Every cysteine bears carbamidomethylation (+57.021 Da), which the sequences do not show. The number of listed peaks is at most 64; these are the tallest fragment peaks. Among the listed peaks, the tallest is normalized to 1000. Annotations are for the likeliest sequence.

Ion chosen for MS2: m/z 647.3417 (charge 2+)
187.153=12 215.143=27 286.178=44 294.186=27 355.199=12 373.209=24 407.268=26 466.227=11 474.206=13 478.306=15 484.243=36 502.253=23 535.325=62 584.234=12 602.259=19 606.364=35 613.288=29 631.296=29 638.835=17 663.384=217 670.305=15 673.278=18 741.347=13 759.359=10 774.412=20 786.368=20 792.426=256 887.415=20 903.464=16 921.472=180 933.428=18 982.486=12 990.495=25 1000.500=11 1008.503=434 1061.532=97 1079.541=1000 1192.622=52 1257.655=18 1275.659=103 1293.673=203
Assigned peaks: 294.186 (y(2)), 407.268 (y(3)), 478.306 (y(4)), 535.325 (y(5)), 606.364 (y(6)), 663.384 (y(7)), 792.426 (y(8)), 921.472 (y(9)), 1008.503 (y(10)), 1079.541 (y(11)), 1192.622 (y(12)), 215.143 (b(2)), 286.178 (b(3)), 373.209 (b(4)), 502.253 (b(5)), 631.296 (b(6)), 759.359 (b(8)), 887.415 (b(10)), 1000.500 (b(11)), 774.412 (y(8)-H2O), 903.464 (y(9)-H2O), 990.495 (y(10)-H2O), 1061.532 (y(11)-H2O), 355.199 (b(4)-H2O), 484.243 (b(5)-H2O), 613.288 (b(6)-H2O), 670.305 (b(7)-H2O), 741.347 (b(8)-H2O), 982.486 (b(11)-H2O), 638.835 (parent-NH3++), 1293.673 (parent)
Hits:
* TIASEEGAGALFK | secure, 99%
Modified residues: none; Formula: C57H92N14O20; Monoisotopic mass: 1292.6612 Da; Precursor mass error: +5.9 ppm; Bonds covered: 11 of 12; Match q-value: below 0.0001

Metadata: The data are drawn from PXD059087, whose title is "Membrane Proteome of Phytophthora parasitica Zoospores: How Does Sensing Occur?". Taxonomy: Phytophthora nicotianae. Flagella and cell bodies separated, membrane proteins enriched (Mem-PER kit), SDS-PAGE gel bands trypsin-digested, C18 desalted; nanoElute C18 Aurora column, timsTOF Pro, positive DDA-PASEF, PEAKS label-free quantification. Sample conditions: material: zoospore flagella membrane fraction; time: zoospore stage; medium: V8 liquid medium, then 2% water agar for 7 days, zoospores released in water; extract: membrane-enriched (Mem-PER), SDS-PAGE gel band in-gel tryptic digest. enzyme=trypsin. Instrument = timsTOF Pro.